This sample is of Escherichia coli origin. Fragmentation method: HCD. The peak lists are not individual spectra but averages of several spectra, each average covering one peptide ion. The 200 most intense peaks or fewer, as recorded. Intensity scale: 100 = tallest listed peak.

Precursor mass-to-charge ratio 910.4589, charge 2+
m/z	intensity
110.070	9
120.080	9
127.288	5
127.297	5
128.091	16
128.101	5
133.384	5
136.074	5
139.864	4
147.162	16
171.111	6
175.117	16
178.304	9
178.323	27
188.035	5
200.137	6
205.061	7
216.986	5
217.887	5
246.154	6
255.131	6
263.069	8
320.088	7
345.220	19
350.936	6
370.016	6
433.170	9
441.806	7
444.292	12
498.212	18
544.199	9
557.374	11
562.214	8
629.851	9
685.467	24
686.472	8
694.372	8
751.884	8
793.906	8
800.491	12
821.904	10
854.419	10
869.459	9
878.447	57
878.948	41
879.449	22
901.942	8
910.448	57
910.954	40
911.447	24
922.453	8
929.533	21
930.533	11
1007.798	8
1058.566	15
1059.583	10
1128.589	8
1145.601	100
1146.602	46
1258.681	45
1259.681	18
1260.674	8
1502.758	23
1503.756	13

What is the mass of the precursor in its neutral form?
The neutral mass is 1818.903 Da, from (m/z − 1.00728) × 2.

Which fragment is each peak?
175.117 = y1, 246.154 = y2, 345.220 = y3, 444.292 = y4, 557.374 = y5, 685.467 = y6, 800.491 = y7, 929.533 = y8, 1058.566 = y9, 1145.601 = y10, 1258.681 = y11, 629.851 = y11(2+), 694.372 = y12(2+), 1502.758 = y13, 751.884 = y13(2+), 171.111 = b2, 433.170 = b4, 562.214 = b5, 1128.589 = y10-NH3, 498.212 = b5-CH4SO, 544.199 = b5-H2O, 878.447 = p-CH4SO(2+), 901.942 = p-NH3(2+), 910.448 = p(2+), 205.061 = internal GM(ox), 263.069 = internal M(ox)D, 320.088 = internal GM(ox)D, 686.472 = y6 iso1, 878.948 = p-CH4SO(2+) iso1, 879.449 = p-CH4SO(2+) iso2, 910.954 = p(2+) iso1, 911.447 = p(2+) iso2, 930.533 = y8 iso1, 1059.583 = y9 iso1, 1146.602 = y10 iso1, 1259.681 = y11 iso1, 1260.674 = y11 iso2, 1503.756 = y13 iso1

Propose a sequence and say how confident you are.
LGM(ox)DELSEEDKLVVAR, secure, 99%

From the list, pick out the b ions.
b2, b4 and b5.

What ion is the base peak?
The peak at m/z 1145.601 is assigned to y10, which represents the last 10 residues (SEEDKLVVAR), charge 1+.

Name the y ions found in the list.
y1, y2, y3, y4, y5, y6, y7, y8, y9, y10, y11, y12 and y13.

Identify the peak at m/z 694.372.
Assignment for m/z 694.372: y12(2+), i.e. the last 12 residues (ELSEEDKLVVAR), charge 2+.